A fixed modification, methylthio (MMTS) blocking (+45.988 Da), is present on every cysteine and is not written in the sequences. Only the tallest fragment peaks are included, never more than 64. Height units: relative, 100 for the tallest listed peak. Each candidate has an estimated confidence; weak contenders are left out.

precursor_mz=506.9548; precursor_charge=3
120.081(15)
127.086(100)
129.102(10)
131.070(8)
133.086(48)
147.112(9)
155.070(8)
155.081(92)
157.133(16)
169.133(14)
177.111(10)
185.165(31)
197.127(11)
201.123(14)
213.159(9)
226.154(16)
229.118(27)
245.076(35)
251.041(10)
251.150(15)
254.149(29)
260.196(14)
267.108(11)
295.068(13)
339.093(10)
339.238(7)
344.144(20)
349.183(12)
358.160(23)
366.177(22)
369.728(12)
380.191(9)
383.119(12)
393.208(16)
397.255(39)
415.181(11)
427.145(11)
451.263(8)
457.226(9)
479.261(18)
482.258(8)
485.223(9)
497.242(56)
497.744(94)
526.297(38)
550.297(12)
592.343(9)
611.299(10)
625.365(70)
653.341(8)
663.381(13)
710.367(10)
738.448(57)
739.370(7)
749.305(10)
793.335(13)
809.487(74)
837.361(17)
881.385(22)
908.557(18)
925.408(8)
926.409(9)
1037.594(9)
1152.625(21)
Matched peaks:
mz,ion
147.112,y1 +K
260.196,y2 +L
397.255,y3 +H
526.297,y4 +E
625.365,y5 +V
738.448,y6 +L
369.728,y6++
809.487,y7 +A
908.557,y8 +V
1037.594,y9 +E
1152.625,y10 +D
155.081,b2 +GP
254.149,b3 +V
482.258,b5 +ID
611.299,b6 +E
710.367,b7 +V
129.102,y1-H2O
127.086,a2
226.154,a3
169.133,internal PV-CO
185.165,internal VI-CO
197.127,internal PV
201.123,internal ID-CO
213.159,internal VI
229.118,internal ID
245.076,internal DE
251.150,internal HL
267.108,internal EH
344.144,internal DEV
358.160,internal IDE
366.177,internal VEH
380.191,internal EHL
415.181,internal DEVA
457.226,internal VIDE
479.261,internal LVEH
Peptide candidates: {"GPVIDEVALVEHLK": "99%"}
Elemental formula: C69H115N17O21; Precursor error: -1.8 ppm; Cleavages seen: 12 of 13; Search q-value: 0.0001; Source protein: glycerate dehydrogenase (AXG93_3384s1960, A0A176WGK2); Position in protein: 328-341; Species: Marchantia polymorpha

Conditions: In terms of species, the sample is from Marchantia polymorpha. Cleavage enzyme: trypsin. Note that the data were acquired on Orbitrap Exploris 480 with HCD fragmentation.